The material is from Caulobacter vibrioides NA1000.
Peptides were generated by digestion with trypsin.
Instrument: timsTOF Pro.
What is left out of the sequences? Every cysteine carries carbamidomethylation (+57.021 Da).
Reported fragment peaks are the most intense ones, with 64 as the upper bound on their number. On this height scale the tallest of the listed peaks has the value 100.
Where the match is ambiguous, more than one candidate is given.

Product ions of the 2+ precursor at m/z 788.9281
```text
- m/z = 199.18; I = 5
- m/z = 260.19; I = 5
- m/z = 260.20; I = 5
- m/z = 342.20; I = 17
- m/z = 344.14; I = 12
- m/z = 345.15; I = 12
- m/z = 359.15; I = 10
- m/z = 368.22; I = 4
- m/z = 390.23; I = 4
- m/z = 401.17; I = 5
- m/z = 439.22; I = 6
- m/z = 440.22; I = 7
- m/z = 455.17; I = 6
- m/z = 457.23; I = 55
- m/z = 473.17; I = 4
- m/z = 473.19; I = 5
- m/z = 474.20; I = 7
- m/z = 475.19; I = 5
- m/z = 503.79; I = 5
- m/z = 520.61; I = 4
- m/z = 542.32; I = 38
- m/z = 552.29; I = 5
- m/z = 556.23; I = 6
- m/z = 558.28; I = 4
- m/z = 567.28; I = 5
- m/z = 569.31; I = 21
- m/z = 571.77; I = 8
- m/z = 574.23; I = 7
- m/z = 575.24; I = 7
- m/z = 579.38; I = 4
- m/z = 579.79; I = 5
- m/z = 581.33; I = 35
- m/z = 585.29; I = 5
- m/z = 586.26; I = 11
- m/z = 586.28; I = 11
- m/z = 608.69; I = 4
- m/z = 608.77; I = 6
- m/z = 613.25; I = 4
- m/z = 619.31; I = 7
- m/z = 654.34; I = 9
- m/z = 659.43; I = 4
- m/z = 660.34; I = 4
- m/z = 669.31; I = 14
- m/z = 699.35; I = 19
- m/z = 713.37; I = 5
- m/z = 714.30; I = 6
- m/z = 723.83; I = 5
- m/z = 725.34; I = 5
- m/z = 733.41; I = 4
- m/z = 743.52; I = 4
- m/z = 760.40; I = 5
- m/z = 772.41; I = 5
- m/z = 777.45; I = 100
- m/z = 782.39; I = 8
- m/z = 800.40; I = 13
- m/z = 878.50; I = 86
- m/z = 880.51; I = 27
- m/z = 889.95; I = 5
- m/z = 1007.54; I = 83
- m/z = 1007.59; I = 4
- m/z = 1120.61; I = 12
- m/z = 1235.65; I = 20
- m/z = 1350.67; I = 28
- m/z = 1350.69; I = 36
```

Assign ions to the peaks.
260.19 = y2; 581.33 = y5; 777.45 = y7; 878.50 = y8; 1007.54 = y9; 1120.61 = y10; 1235.65 = y11; 1350.67 = y12; 342.20 = b3; 457.23 = b4; 699.35 = b6; 800.40 = b7; 439.22 = b4-H2O; 552.29 = b5-H2O; 782.39 = b7-H2O; 199.18 = a2; 344.14 = int. IDD; 473.19 = int. DDLE

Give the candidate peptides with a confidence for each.
- LIDDLETPVSAYLK | 0.99